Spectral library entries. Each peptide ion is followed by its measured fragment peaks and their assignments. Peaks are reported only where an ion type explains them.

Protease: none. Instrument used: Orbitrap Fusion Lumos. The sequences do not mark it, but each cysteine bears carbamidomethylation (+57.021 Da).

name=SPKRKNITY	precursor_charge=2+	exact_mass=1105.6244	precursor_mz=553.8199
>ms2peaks
> m/z 1106.627 intensité 1.000 "p"
> m/z 1019.594 intensité 0.043 "y8"
> m/z 925.553 intensité 0.247 "b8"
> m/z 922.546 intensité 0.034 "y7"
> m/z 907.544 intensité 0.077 "b8-H2O"
> m/z 897.559 intensité 0.068 "a8"
> m/z 824.507 intensité 0.138 "b7"
> m/z 796.513 intensité 0.114 "a7"
> m/z 794.447 intensité 0.017 "y6"
> m/z 711.424 intensité 0.033 "b6"
> m/z 597.382 intensité 0.011 "b5"
> m/z 545.309 intensité 0.015 "p-NH3^2"
> m/z 283.128 intensité 0.033 "y2"
> m/z 182.081 intensité 0.011 "y1"
Posterior probability: 99%

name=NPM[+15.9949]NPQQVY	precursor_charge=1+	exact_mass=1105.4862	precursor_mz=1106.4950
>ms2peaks
> m/z 826.356 intensité 0.154 "b7"
> m/z 809.324 intensité 0.113 "b7-NH3"
> m/z 762.351 intensité 0.101 "b7-CH4SO"
> m/z 712.306 intensité 0.117 "PM[+15.9949]NPQQ internal"
> m/z 698.290 intensité 0.125 "b6"
> m/z 681.264 intensité 0.165 "b6-NH3"
> m/z 634.319 intensité 0.484 "y5"
> m/z 617.294 intensité 0.213 "y5-NH3"
> m/z 570.234 intensité 0.125 "b5"
> m/z 473.179 intensité 0.369 "b4"
> m/z 468.217 intensité 0.218 "NPQQ internal"
> m/z 456.155 intensité 0.217 "b4-NH3"
> m/z 453.244 intensité 0.569 "PQQV internal"
> m/z 445.185 intensité 0.104 "a4"
> m/z 409.180 intensité 0.101 "b4-CH4SO"
> m/z 391.196 intensité 0.159 "y3-H2O"
> m/z 359.137 intensité 0.663 "b3"
> m/z 354.176 intensité 1.000 "PQQ internal"
> m/z 340.160 intensité 0.144 "NPQ internal"
> m/z 295.139 intensité 0.226 "b3-CH4SO"
> m/z 212.103 intensité 0.223 "b2"
> m/z 182.081 intensité 0.097 "y1"
Posterior probability: 99%

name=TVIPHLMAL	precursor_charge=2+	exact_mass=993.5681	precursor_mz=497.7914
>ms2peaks
> m/z 794.458 intensité 0.431 "y7"
> m/z 681.373 intensité 0.406 "y6"
> m/z 584.321 intensité 0.185 "y5"
> m/z 550.278 intensité 0.194 "PHLMA internal"
> m/z 479.242 intensité 0.117 "PHLM internal"
> m/z 461.285 intensité 0.117 "IPHL internal"
> m/z 348.202 intensité 0.126 "IPH internal"
> m/z 314.207 intensité 0.181 "b3"
> m/z 201.123 intensité 0.436 "b2"
> m/z 173.128 intensité 1.000 "a2"
> m/z 132.102 intensité 0.208 "y1"
Posterior probability: 99%

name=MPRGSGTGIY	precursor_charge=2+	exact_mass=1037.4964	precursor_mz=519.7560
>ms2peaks
> m/z 907.462 intensité 0.066 "y9"
> m/z 857.428 intensité 0.491 "b9"
> m/z 839.414 intensité 0.013 "b9-H2O"
> m/z 829.433 intensité 0.609 "a9"
> m/z 744.344 intensité 1.000 "b8"
> m/z 726.332 intensité 0.064 "b8-H2O"
> m/z 716.349 intensité 0.092 "a8"
> m/z 687.322 intensité 0.055 "b7"
> m/z 669.311 intensité 0.012 "b7-H2O"
> m/z 659.329 intensité 0.021 "a7"
> m/z 586.274 intensité 0.016 "b6"
> m/z 295.164 intensité 0.021 "y2"
> m/z 182.081 intensité 0.280 "y1"
> m/z 136.075 intensité 0.125 "immonium Y"
> m/z 104.053 intensité 0.032 "immonium M"
Posterior probability: 99%

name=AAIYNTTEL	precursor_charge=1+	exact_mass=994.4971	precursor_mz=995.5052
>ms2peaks
> m/z 978.475 intensité 0.552 "p-NH3"
> m/z 977.490 intensité 0.826 "p-H2O"
> m/z 864.407 intensité 0.942 "b8"
> m/z 853.425 intensité 0.146 "y7"
> m/z 847.381 intensité 0.555 "b8-NH3"
> m/z 846.397 intensité 1.000 "b8-H2O"
> m/z 836.409 intensité 0.168 "y7-NH3"
> m/z 740.343 intensité 0.557 "y6"
> m/z 735.365 intensité 0.406 "b7"
> m/z 722.328 intensité 0.239 "y6-H2O"
> m/z 718.339 intensité 0.344 "b7-NH3"
> m/z 717.353 intensité 0.854 "b7-H2O"
> m/z 634.318 intensité 0.776 "b6"
> m/z 617.292 intensité 0.447 "b6-NH3"
> m/z 616.305 intensité 0.333 "b6-H2O"
> m/z 577.281 intensité 0.550 "y5"
> m/z 559.271 intensité 0.182 "y5-H2O"
> m/z 533.270 intensité 0.445 "b5"
> m/z 516.243 intensité 0.143 "b5-NH3"
> m/z 463.237 intensité 0.153 "y4"
> m/z 446.187 intensité 0.175 "NTTE internal"
> m/z 419.227 intensité 0.245 "b4"
> m/z 391.196 intensité 0.155 "IYN internal"
> m/z 379.161 intensité 0.191 "YNT internal"
> m/z 256.165 intensité 0.324 "b3"
Posterior probability: 99%

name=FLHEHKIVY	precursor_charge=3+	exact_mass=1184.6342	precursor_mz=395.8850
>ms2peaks
> m/z 1038.571 intensité 0.049 "y8"
> m/z 925.488 intensité 0.131 "y7"
> m/z 905.501 intensité 0.082 "b7"
> m/z 877.505 intensité 0.045 "a7"
> m/z 792.413 intensité 0.202 "b6"
> m/z 664.319 intensité 0.055 "b5"
> m/z 636.323 intensité 0.062 "a5"
> m/z 532.262 intensité 0.315 "HEHK internal"
> m/z 527.260 intensité 0.047 "b4"
> m/z 508.286 intensité 0.098 "EHKI internal"
> m/z 398.217 intensité 0.067 "b3"
> m/z 281.149 intensité 0.084 "y2"
> m/z 267.108 intensité 0.128 "HE internal"
> m/z 266.160 intensité 0.142 "HK internal"
> m/z 251.150 intensité 0.140 "LH internal"
> m/z 249.097 intensité 0.044 "HE-H2O internal"
> m/z 233.164 intensité 0.211 "a2"
> m/z 182.081 intensité 0.260 "y1"
> m/z 136.076 intensité 0.308 "immonium Y"
> m/z 120.081 intensité 1.000 "immonium F"
> m/z 110.071 intensité 0.154 "immonium H"
Posterior probability: 99%